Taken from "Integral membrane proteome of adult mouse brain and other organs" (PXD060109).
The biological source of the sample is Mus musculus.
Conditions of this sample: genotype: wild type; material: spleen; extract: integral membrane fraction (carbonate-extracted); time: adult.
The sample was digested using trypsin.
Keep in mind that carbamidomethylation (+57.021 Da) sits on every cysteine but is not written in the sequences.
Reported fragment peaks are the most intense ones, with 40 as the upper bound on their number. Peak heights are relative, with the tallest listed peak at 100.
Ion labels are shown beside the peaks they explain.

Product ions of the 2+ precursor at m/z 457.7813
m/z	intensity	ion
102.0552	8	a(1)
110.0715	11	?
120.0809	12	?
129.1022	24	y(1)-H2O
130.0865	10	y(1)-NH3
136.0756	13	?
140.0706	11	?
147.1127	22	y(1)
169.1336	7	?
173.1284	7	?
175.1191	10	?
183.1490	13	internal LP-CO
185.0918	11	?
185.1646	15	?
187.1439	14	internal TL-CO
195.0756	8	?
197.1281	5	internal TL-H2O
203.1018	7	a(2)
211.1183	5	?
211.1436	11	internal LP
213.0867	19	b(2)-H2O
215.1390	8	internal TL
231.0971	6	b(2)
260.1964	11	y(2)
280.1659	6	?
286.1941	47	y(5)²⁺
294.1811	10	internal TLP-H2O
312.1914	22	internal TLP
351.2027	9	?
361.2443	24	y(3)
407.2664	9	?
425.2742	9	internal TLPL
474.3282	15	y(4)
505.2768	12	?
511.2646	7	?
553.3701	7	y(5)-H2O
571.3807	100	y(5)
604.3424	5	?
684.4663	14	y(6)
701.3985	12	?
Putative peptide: ETLPLTLK 99%
Theoretical neutral mass: 913.5484 Da | Precursor mass error: -0.4 ppm | Cleavages seen: 6 of 7 | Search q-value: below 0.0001 | Protein's organism: Mus musculus | Measured neutral mass: 913.548 Da